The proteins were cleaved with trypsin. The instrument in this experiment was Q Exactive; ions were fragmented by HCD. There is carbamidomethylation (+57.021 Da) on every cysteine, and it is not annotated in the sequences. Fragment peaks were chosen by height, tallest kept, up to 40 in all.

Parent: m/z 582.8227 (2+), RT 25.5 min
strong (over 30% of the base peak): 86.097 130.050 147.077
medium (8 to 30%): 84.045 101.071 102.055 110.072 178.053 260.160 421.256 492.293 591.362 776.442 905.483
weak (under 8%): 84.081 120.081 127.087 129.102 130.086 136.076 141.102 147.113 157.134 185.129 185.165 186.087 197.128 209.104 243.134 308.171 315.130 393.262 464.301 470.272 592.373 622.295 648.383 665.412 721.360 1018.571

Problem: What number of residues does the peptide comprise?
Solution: 11 amino acid residues.

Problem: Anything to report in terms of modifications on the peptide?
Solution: No reportable modification.

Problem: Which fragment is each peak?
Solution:
y1	147.077
imm L/I	86.097
y1-NH3	130.050
b9	905.483
b5	492.293
b6	591.362
y2	260.160
imm E	102.055
imm E-H2O	84.045
b8	776.442
b4	421.256
imm H	110.072
imm Q	101.071
a2	157.134
b7	648.383
internal VHA	308.171
y2-NH3	243.134
b2	185.129
a5	464.301
internal GQ	186.087
internal HA	209.104
a4	393.262
b10	1018.571
internal GQE	315.130

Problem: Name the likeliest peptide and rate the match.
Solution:
1. AIVHAVGQELQ (secure)